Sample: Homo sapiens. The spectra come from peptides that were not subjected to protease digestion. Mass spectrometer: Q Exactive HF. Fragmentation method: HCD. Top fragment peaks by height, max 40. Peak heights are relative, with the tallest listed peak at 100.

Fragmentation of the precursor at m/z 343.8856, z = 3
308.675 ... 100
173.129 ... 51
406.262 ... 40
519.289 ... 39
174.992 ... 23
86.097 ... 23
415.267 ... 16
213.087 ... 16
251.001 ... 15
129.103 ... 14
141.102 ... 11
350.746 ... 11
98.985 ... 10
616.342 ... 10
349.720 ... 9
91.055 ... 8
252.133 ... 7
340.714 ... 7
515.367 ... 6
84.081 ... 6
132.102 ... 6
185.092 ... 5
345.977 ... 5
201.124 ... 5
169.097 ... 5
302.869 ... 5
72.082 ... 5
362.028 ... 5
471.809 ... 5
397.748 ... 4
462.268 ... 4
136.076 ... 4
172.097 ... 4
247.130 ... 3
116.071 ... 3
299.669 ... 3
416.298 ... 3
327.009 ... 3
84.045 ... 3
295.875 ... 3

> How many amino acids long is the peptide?
9 residues in total.

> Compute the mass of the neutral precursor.
The neutral mass is 1028.635 Da, from (m/z − 1.00728) × 3.

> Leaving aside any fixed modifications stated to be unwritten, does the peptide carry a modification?
No, none to report.

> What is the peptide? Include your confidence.
1. SIEGKVRKL [very strong]

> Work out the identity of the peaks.
Imm-V 72.082, Imm-E-H2O 84.045, Imm-K-NH3 84.081, Imm-L/I 86.097, y1 132.102, a2 173.129, b2 201.124, y6++ 350.746, y7-H2O++ 406.262, y7++ 415.267, y3 416.298, y8++ 471.809, y4 515.367

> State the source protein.
Copper-transporting ATPase 2 (ATP7B, P35670), residues 160 to 168.

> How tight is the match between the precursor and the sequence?
Theoretical m/z 343.8854; mass error +0.7 ppm.

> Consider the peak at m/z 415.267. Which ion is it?
mz=415.267; ion=y7++; description=the last 7 residues (EGKVRKL), charge 2+